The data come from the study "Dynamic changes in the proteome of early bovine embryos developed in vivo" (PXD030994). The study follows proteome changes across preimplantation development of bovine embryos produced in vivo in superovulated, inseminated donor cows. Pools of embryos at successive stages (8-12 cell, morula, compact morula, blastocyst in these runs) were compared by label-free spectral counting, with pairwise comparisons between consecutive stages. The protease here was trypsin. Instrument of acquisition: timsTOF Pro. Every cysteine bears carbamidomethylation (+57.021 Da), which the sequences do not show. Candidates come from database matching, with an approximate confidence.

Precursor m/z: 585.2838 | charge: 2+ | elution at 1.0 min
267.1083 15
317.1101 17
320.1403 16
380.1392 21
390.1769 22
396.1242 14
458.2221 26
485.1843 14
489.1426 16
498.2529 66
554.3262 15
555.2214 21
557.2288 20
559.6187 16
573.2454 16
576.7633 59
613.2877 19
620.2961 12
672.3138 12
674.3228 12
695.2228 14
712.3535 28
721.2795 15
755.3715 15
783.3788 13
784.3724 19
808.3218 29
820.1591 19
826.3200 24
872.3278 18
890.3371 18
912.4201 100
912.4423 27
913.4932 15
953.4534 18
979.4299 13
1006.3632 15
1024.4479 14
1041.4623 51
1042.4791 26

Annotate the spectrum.
498.2529 is y4+, 613.2877 is y5+, 712.3535 is y6+, 783.3788 is y7+, 912.4201 is y8+, 1041.4623 is y9+, 458.2221 is b4+, 672.3138 is b6+, 1024.4479 is y9-NH3+, 576.7633 is precursor-NH3++, 380.1392 is int DTY

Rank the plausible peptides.
* KEEAVDTYSK, 99%